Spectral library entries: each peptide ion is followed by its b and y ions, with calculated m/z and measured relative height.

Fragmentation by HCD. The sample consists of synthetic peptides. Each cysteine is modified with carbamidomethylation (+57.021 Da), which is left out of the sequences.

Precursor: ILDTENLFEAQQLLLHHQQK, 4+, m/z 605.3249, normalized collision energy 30
147.113	218	y1
227.175	213	b2
342.202	78	b3
403.230	67	y3
443.250	100	b4
448.590	42	y11^3
452.262	30	y7^2
508.804	88	y8^2
540.289	150	y4
540.627	57	y13^3
572.293	102	b5
572.833	124	y9^2
636.862	121	y10^2
672.381	569	y11^2
677.348	154	y5
686.336	375	b6
736.902	999	y12^2
790.432	104	y6
799.420	239	b7
810.436	736	y13^2
866.978	134	y14^2
903.516	87	y7
924.000	74	y15^2
988.521	66	y16^2
1016.600	63	y8

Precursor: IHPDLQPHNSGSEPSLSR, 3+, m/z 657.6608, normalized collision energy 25
175.119	3	y1
251.150	423	b2
262.151	3	y2
463.230	4	b4
469.746	8	b8^2
526.767	7	b9^2
559.320	28	y5
570.283	5	b10^2
585.779	5	y11^2
634.305	46	y12^2
642.310	2	b12^2
698.334	8	y13^2
704.373	9	b6
706.831	8	b13^2
754.876	32	y14^2
775.394	4	y7
812.390	8	y15^2
832.416	12	y8
860.916	999	y16^2
919.448	20	y9
929.446	2	y17^2
1033.491	20	y10
1170.550	3	y11
1267.603	50	y12

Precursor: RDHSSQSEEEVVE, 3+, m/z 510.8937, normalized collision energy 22
148.060	305	y1
247.129	184	y2
272.135	3	b2
346.197	3	y3
399.678	1	b7^2
409.194	6	b3
464.199	20	b8^2
496.226	5	b4
528.721	74	b9^2
583.258	2	b5
593.242	999	b10^2
642.776	808	b11^2
692.310	126	b12^2
711.317	8	b6
798.349	3	b7
927.391	8	b8
1056.434	3	b9
1185.477	24	b10
1284.545	8	b11

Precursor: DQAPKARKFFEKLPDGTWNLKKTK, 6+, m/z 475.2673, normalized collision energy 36
147.113	247	y1
244.093	396	b2
248.160	374	y2
252.679	20	y4^2
306.524	17	y7^3
309.221	78	y5^2
315.130	44	b3
340.206	37	y8^3
366.242	74	y6^2
376.255	385	y3
429.907	787	y11^3
448.259	59	b8^2
459.282	406	y7^2
482.933	30	b12^3
509.806	152	y8^2
510.300	165	y13^3
538.317	770	y9^2
553.314	43	y14^3
595.327	43	b10^2
595.830	473	y10^2
617.434	142	y5
644.356	999	y11^2
651.359	45	y16^3
700.898	99	y12^2
731.477	170	y6
917.557	70	y7
1075.626	33	y9

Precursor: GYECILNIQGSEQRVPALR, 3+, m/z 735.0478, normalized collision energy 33
175.119	169	y1
221.092	224	b2
350.135	71	b3
420.264	55	y7^2
456.293	89	y4
484.785	10	y8^2
510.165	54	b4
528.301	9	y9^2
555.361	27	y5
556.812	128	y10^2
620.841	252	y11^2
623.249	31	b5
677.383	228	y12^2
734.405	614	y13^2
790.947	999	y14^2
839.521	13	y7
847.489	361	y15^2
927.504	428	y16^2
992.026	240	y17^2

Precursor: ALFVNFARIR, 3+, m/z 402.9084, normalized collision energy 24
175.119	13	y1
185.128	53	b2
258.174	1	y4^2
288.203	3	y2
331.708	3	y5^2
332.197	5	b3
388.730	55	y6^2
438.264	156	y7^2
511.798	999	y8^2
515.341	2	y4
568.340	57	y9^2
662.410	2	y5
776.453	7	y6

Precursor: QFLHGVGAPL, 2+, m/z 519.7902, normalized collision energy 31
132.102	17	y1
229.155	999	y2
276.134	9	b2
300.192	12	y3
370.198	15	b7^2
389.218	21	b3
405.716	9	b8^2
454.243	5	b9^2
526.277	24	b4
583.299	32	b5
650.362	5	y7
682.367	64	b6
739.389	78	b7
763.446	11	y8
810.426	243	b8
907.478	4	b9

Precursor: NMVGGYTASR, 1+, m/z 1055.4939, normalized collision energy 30
175.119	999	y1
246.091	471	b2
262.151	166	y2
333.188	246	y3
345.159	342	b3
434.236	181	y4
459.202	166	b5
622.265	172	b6
654.321	206	y6
711.342	154	y7
723.313	176	b7
794.350	130	b8
810.410	142	y8

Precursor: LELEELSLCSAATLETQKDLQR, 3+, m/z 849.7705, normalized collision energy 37
175.119	260	y1
243.134	999	b2
303.178	61	y2
356.218	103	b3
416.262	283	y3
485.261	55	b4
531.289	126	y4
659.383	77	y5
787.442	113	y6
810.904	84	y14^2
888.490	296	y7
1017.532	264	y8
1130.616	194	y9
1231.664	295	y10
1302.701	221	y11
1373.738	149	y12
1460.770	158	y13
1620.801	60	y14

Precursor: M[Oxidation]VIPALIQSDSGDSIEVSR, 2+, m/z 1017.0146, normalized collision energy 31
175.119	40	y1
247.111	525	b2
262.151	60	y2
360.195	756	b3
361.219	69	y3
490.262	62	y4
528.285	68	b5
603.346	21	y5
641.369	71	b6
690.378	213	y6
754.453	39	b7
805.405	22	y7
837.421	262	y16^2
862.427	61	y8
893.963	57	y17^2
949.458	262	y9
1064.485	106	y10
1151.517	302	y11
1279.576	405	y12
1392.660	356	y13
1505.744	152	y14
1576.781	65	y15
1673.834	999	y16
1786.918	41	y17

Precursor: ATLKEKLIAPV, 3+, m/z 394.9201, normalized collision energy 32
118.086	229	y1
173.092	480	b2
215.139	999	y2
272.160	134	b5^2
286.176	66	y3
392.750	110	b7^2
414.271	597	b4
449.292	88	y8^2
484.811	42	b9^2
543.314	141	b5
671.409	165	b6
784.493	223	b7
897.577	135	y8

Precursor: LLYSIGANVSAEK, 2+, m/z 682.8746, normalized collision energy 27
147.113	28	y1
227.175	506	b2
276.155	23	y2
347.193	39	y3
390.239	97	b3
434.225	110	y4
444.743	75	y9^2
477.271	113	b4
488.259	11	y10^2
533.293	36	y5
569.791	124	y11^2
590.355	18	b5
626.333	14	y12^2
647.336	83	y6
718.373	135	y7
775.394	999	y8
832.456	5	b8
888.479	301	y9
931.525	7	b9
975.511	510	y10
1138.574	588	y11
1251.658	32	y12

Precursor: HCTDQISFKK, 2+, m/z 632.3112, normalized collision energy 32
147.113	500	y1
275.208	456	y2
298.097	999	b2
321.619	27	b5^2
399.145	69	b3
421.677	72	b7^2
422.276	179	y3
509.308	383	y4
514.171	305	b4
559.258	31	b9^2
563.782	236	y9^2
622.392	74	y5
642.230	391	b5
750.451	167	y6
755.314	391	b6
842.346	283	b7
865.478	125	y7
966.525	726	y8
989.415	294	b8
1117.510	146	b9
1126.556	817	y9

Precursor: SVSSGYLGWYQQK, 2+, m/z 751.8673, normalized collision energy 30
147.113	154	y1
187.108	399	b2
274.140	98	b3
275.171	142	y2
403.230	119	y3
461.743	31	y7^2
566.293	361	y4
694.341	37	b7
752.373	999	y5
809.394	696	y6
922.478	329	y7
1085.542	80	y8
1142.563	156	y9
1229.595	103	y10
1316.627	238	y11